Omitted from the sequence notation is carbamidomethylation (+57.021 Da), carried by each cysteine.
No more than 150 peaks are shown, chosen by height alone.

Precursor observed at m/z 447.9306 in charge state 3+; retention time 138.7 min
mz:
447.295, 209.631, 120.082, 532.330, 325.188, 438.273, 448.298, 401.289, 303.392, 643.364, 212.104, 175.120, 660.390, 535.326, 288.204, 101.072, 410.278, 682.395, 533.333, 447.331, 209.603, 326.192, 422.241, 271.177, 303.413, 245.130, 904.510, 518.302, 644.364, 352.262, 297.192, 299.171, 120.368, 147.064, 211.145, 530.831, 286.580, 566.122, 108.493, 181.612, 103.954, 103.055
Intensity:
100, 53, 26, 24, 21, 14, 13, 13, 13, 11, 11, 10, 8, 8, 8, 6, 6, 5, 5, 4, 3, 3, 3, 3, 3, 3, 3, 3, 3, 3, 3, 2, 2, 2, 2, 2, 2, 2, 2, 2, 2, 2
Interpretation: IPNIPFQMLLR (near certain, 98%)
Mods: none
Monoisotopic mass: 1340.7639 Da
Intensity explained: 48%
Bond coverage: 9 of 10
Neutral mass: 1340.770 Da
Stretches of unproven order: I1-P2
Marked peaks: 101.072 (Imm-Q), 120.082 (Imm-F), 175.120 (y1), 211.145 (b2), 212.104 (internal PN), 245.130 (internal PF), 271.177 (y2-NH3), 288.204 (y2), 297.192 (a3), 325.188 (b3), 326.192 (b3 M+1), 401.289 (y3), 410.278 (a4), 422.241 (internal PNIP), 438.273 (b4), 518.302 (b5-NH3), 532.330 (y4), 533.333 (y4 M+1), 535.326 (b5), 643.364 (y5-NH3), 644.364 (y5-NH3 M+1), 660.390 (y5), 682.395 (b6), 904.510 (y7)

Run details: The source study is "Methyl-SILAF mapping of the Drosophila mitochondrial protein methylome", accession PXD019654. The specimen is from Drosophila melanogaster. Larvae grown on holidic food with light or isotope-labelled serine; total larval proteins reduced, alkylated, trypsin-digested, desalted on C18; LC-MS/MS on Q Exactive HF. Cleaved with trypsin. The spectra were recorded with HCD fragmentation.